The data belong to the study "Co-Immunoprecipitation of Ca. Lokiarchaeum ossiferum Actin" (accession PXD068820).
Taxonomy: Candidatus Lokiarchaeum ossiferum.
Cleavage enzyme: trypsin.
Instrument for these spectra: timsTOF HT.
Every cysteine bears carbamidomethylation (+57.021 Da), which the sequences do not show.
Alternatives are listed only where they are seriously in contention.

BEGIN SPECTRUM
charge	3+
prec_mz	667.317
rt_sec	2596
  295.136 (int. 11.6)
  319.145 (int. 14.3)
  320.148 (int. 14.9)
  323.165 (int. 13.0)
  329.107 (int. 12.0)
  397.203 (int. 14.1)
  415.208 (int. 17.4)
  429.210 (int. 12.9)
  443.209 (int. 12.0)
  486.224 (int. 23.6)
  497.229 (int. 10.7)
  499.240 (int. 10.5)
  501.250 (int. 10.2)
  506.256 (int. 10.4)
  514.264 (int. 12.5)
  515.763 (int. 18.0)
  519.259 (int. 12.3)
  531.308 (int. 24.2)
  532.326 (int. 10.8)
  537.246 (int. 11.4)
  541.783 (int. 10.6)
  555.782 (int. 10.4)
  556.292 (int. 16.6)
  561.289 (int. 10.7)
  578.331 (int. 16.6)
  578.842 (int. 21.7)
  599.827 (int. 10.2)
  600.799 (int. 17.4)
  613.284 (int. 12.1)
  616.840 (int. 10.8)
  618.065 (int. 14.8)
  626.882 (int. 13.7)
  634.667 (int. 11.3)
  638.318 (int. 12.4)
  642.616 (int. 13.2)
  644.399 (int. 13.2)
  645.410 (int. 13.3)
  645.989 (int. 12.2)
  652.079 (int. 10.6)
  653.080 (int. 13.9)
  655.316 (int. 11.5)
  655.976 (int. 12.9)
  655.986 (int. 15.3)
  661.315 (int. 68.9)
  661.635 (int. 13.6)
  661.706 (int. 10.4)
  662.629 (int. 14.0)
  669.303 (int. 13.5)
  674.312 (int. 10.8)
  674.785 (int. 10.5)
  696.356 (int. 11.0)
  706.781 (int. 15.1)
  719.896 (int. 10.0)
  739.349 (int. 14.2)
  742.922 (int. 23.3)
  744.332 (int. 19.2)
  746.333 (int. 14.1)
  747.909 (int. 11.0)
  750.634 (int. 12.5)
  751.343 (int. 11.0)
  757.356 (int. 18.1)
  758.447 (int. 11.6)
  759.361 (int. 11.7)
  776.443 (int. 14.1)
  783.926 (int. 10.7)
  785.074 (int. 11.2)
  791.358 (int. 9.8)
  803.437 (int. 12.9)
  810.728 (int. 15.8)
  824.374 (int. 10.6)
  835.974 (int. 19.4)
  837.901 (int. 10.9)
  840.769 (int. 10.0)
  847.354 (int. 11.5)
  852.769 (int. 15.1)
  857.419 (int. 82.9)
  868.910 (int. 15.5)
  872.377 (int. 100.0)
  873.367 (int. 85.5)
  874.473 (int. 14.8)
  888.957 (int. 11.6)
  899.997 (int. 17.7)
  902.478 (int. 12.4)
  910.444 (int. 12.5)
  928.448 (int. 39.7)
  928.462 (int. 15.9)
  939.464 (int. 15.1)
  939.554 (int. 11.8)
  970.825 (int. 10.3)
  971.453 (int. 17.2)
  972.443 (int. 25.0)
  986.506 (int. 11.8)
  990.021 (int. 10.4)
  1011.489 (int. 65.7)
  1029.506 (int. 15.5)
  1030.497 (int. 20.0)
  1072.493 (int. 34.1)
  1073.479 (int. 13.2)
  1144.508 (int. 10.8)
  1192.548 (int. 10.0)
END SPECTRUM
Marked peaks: 514.264 (y4) | 757.356 (y6) | 872.377 (y7) | 971.453 (y8) | 486.224 (y8++) | 1072.493 (y9) | 744.332 (b7) | 857.419 (b8) | 429.210 (b8++) | 928.448 (b9) | 1029.506 (b10) | 739.349 (y6-H2O) | 910.444 (b9-H2O) | 1011.489 (b10-H2O) | 506.256 (b10-H2O++) | 555.782 (b11-H2O++) | 613.284 (b12-H2O++) | 661.315 (parent-H2O+++) | 661.635 (parent-NH3+++)
Putative peptide: GYLHTGDLATVDENGYFK
Probability: 90%
Chemical formula: C90H130N22O30 | Intensity explained: 34% | Backbone bonds with an ion: 7 of 17 | Source protein: 4-hydroxybutyrate--CoA ligase 2 (NEF87_001966, A0ABY6HQH4) | Position in protein: 408-425 | Order not fixed by the main ion series: G1-D7, E13-N14, G15-K18